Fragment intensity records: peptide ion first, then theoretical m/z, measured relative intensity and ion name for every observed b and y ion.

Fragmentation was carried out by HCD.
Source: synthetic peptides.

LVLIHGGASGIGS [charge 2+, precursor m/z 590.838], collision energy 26
mz 1075.626 I 8 id b12
mz 1067.584 I 2 id y12
mz 1018.604 I 78 id b11
mz 968.516 I 32 id y11
mz 905.520 I 100 id b10
mz 855.432 I 8 id y10
mz 848.499 I 11 id b9
mz 761.467 I 14 id b8
mz 742.348 I 7 id y9
mz 690.430 I 4 id b7
mz 633.408 I 3 id b6
mz 605.289 I 3 id y8
mz 576.387 I 9 id b5
mz 538.317 I 12 id b12^2+
mz 534.296 I 1 id y12^2+
mz 509.806 I 12 id b11^2+
mz 491.246 I 1 id y6
mz 484.762 I 4 id y11^2+
mz 453.264 I 28 id b10^2+
mz 439.328 I 3 id b4
mz 424.753 I 1 id b9^2+
mz 420.209 I 5 id y5
mz 381.237 I 1 id b8^2+
mz 333.177 I 5 id y4
mz 326.244 I 11 id b3
mz 276.155 I 8 id y3
mz 213.160 I 35 id b2
mz 163.071 I 81 id y2
mz 106.050 I 17 id y1

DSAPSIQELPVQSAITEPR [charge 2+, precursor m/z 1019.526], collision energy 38
mz 1467.780 I 6 id y13
mz 1339.722 I 12 id y12
mz 1210.679 I 19 id y11
mz 1097.595 I 100 id y10
mz 1000.542 I 3 id y9
mz 901.474 I 10 id y8
mz 773.415 I 9 id y7
mz 686.383 I 5 id y6
mz 615.346 I 5 id y5
mz 571.272 I 3 id b6
mz 502.262 I 9 id y4
mz 401.214 I 4 id y3
mz 274.103 I 3 id b3
mz 272.172 I 57 id y2
mz 203.066 I 5 id b2
mz 175.119 I 37 id y1

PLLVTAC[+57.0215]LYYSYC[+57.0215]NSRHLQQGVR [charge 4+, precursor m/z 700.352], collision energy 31
mz 1238.086 I 3 id y20^2+
mz 1188.552 I 16 id y19^2+
mz 1138.028 I 10 id y18^2+
mz 1102.510 I 14 id y17^2+
mz 1031.559 I 5 id b9
mz 1022.495 I 21 id y16^2+
mz 965.952 I 69 id y15^2+
mz 884.421 I 100 id y14^2+
mz 875.430 I 4 id b22^3+
mz 868.496 I 13 id b8
mz 863.421 I 3 id y21^3+
mz 837.469 I 3 id y7
mz 825.727 I 5 id y20^3+
mz 802.889 I 90 id y13^2+
mz 792.704 I 6 id y19^3+
mz 759.373 I 30 id y12^2+
mz 755.412 I 22 id b7
mz 735.342 I 8 id y17^3+
mz 681.999 I 3 id y16^3+
mz 677.841 I 18 id y11^2+
mz 644.304 I 8 id y15^3+
mz 597.826 I 5 id y10^2+
mz 595.381 I 11 id b6
mz 589.950 I 12 id y14^3+
mz 587.326 I 6 id y5
mz 540.805 I 2 id y9^2+
mz 535.595 I 8 id y13^3+
mz 524.344 I 7 id b5
mz 506.585 I 5 id y12^3+
mz 459.267 I 2 id y4
mz 452.230 I 1 id y11^3+
mz 423.297 I 13 id b4
mz 331.209 I 1 id y3
mz 324.228 I 28 id b3
mz 211.144 I 46 id b2
mz 175.119 I 6 id y1

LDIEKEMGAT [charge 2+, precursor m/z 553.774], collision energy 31
mz 993.456 I 34 id y9
mz 987.482 I 18 id b9
mz 916.444 I 22 id b8
mz 878.429 I 54 id y8
mz 859.423 I 12 id b7
mz 765.345 I 57 id y7
mz 728.383 I 14 id b6
mz 636.302 I 44 id y6
mz 599.340 I 4 id b5
mz 508.207 I 3 id y5
mz 494.244 I 1 id b9^2+
mz 471.245 I 12 id b4
mz 458.726 I 1 id b8^2+
mz 439.718 I 9 id y8^2+
mz 379.165 I 4 id y4
mz 342.202 I 14 id b3
mz 248.124 I 2 id y3
mz 229.118 I 87 id b2
mz 191.103 I 15 id y2
mz 120.066 I 100 id y1

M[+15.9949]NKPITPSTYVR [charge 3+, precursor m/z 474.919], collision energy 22
mz 1033.568 I 1 id y9
mz 885.450 I 1 id b8
mz 823.431 I 2 id y7
mz 722.383 I 55 id y6
mz 701.365 I 28 id b6
mz 638.356 I 2 id y11^2+
mz 625.330 I 14 id y5
mz 600.317 I 11 id b5
mz 581.335 I 2 id y10^2+
mz 575.284 I 1 id b10^2+
mz 538.298 I 11 id y4
mz 517.287 I 1 id y9^2+
mz 493.752 I 1 id b9^2+
mz 487.233 I 1 id b4
mz 443.229 I 3 id b8^2+
mz 437.251 I 5 id y3
mz 412.219 I 10 id y7^2+
mz 399.713 I 3 id b7^2+
mz 361.695 I 100 id y6^2+
mz 351.186 I 27 id b6^2+
mz 300.662 I 2 id b5^2+
mz 274.187 I 2 id y2
mz 269.653 I 1 id y4^2+
mz 262.086 I 2 id b2
mz 219.129 I 1 id y3^2+
mz 175.119 I 1 id y1

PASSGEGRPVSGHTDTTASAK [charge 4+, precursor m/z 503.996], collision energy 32
mz 922.940 I 6 id y19^2+
mz 879.424 I 24 id y18^2+
mz 835.908 I 23 id y17^2+
mz 819.379 I 2 id b17^2+
mz 807.398 I 6 id y16^2+
mz 794.389 I 39 id y8
mz 742.876 I 8 id y15^2+
mz 718.332 I 6 id b15^2+
mz 693.341 I 30 id y7
mz 639.308 I 76 id y20^3+
mz 636.315 I 11 id y13^2+
mz 615.629 I 100 id y19^3+
mz 610.294 I 36 id b13^2+
mz 586.619 I 26 id y18^3+
mz 578.314 I 22 id y6
mz 570.268 I 4 id b18^3+
mz 557.608 I 12 id y17^3+
mz 546.589 I 3 id b17^3+
mz 541.765 I 18 id b12^2+
mz 538.254 I 5 id y11^2+
mz 529.225 I 6 id b6
mz 513.254 I 9 id b11^2+
mz 512.906 I 4 id b16^3+
mz 495.587 I 15 id y15^3+
mz 494.738 I 4 id y10^2+
mz 479.224 I 11 id b15^3+
mz 477.267 I 8 id y5
mz 466.228 I 11 id y9^2+
mz 440.881 I 4 id b14^3+
mz 407.199 I 11 id b13^3+
mz 376.219 I 5 id y4
mz 371.678 I 5 id b8^2+
mz 343.161 I 3 id b4
mz 305.182 I 11 id y3
mz 256.129 I 10 id b3
mz 218.150 I 12 id y2
mz 169.097 I 52 id b2
mz 147.113 I 28 id y1